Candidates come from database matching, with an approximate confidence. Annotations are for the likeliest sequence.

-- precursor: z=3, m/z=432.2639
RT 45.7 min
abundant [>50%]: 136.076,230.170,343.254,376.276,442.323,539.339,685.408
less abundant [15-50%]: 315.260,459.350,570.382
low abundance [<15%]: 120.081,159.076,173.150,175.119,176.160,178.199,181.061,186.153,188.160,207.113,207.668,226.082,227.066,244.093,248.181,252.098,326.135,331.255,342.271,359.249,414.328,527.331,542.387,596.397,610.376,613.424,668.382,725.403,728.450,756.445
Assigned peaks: 685.41 [b4] | 376.28 [y1] | 343.25 [b1] | 539.34 [y2] | 442.32 [b2] | 230.17 [intact tag] | 136.08 [immonium Y] | 315.26 [a1] | 570.38 [b3] | 668.38 [b4-NH3] | 610.38 [y3] | 414.33 [a2] | 725.40 [y4] | 756.45 [b5] | 542.39 [a3] | 244.09 [internal QD] | 359.25 [y1-NH3] | 728.45 [a5]
Peptide call: [TMT6plex]-IVQDAYK[TMT6plex] (prob. 99%)
Formula: C54[13C]8H101N11[15N]2O16
Matched intensity: 89%
Bonds covered: 6 of 6
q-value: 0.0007
Protein match: NADP-dependent malic enzyme (Me1, P06801)
Order not fixed by the main ion series: none

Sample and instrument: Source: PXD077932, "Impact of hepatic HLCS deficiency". The biological material was derived from Mus musculus. Sample details: run type: fraction series; material: liver; genotype: Hlcs floxed; time: 24 h fasted; tmt mix: eGFP-injected control and iCre-injected Hlcs liver knockout; fraction: 6. Enzymatic digestion was performed using trypsin. Mass spectrometer: Orbitrap Fusion Lumos. Fragmentation method: HCD.